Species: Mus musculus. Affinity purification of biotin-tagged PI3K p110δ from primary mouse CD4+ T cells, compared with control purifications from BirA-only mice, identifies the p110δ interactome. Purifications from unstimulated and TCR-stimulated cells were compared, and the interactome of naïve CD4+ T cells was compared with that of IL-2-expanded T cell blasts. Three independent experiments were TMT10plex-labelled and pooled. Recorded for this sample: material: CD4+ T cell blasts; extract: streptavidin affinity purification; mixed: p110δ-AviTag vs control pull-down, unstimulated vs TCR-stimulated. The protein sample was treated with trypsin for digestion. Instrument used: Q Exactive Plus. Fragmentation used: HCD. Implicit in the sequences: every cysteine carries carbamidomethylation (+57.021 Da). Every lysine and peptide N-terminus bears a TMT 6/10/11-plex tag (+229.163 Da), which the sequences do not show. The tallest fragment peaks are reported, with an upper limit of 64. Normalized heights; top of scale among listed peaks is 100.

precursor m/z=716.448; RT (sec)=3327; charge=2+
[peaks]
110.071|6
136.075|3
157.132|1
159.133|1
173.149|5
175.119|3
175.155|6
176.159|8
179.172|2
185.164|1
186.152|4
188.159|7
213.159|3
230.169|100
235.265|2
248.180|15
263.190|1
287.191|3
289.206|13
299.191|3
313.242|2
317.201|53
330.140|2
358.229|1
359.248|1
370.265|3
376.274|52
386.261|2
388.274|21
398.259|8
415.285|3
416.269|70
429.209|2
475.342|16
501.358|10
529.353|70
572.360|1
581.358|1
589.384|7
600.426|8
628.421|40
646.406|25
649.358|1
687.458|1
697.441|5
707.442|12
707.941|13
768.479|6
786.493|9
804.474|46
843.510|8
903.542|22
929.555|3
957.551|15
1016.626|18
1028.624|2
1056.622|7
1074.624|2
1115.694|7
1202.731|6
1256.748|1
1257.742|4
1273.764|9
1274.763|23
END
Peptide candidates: {"SVLVSAGNVK": "secure, 99%"}
Elemental formula: C58[13C]8H116N14[15N]2O18
Share of listed intensity explained: 84%
Cleavages seen: 8 of 9
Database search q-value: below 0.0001
Protein match: Cytoplasmic dynein 1 heavy chain 1 (Dync1h1, Q9JHU4)
Organism: Mus musculus
Neutral mass: 1430.881 Da
Assignments: 185.164 -> int(VL-CO), 213.159 -> int(VL), 230.169 -> whole tag, 289.206 -> a1, 317.201 -> b1, 330.140 -> int(SAGN), 359.248 -> y1-NH3, 376.274 -> y1, 388.274 -> a2, 398.259 -> b2-H2O, 416.269 -> b2, 475.342 -> y2, 501.358 -> a3, 529.353 -> b3, 572.360 -> y3-NH3, 589.384 -> y3, 600.426 -> a4, 628.421 -> b4, 646.406 -> y4, 697.441 -> b5-H2O, 707.442 -> parent-H2O++, 707.941 -> parent-NH3++, 768.479 -> b6-H2O, 786.493 -> b6, 804.474 -> y6, 843.510 -> b7, 903.542 -> y7, 929.555 -> a8, 957.551 -> b8, 1016.626 -> y8, 1028.624 -> a9, 1056.622 -> b9, 1115.694 -> y9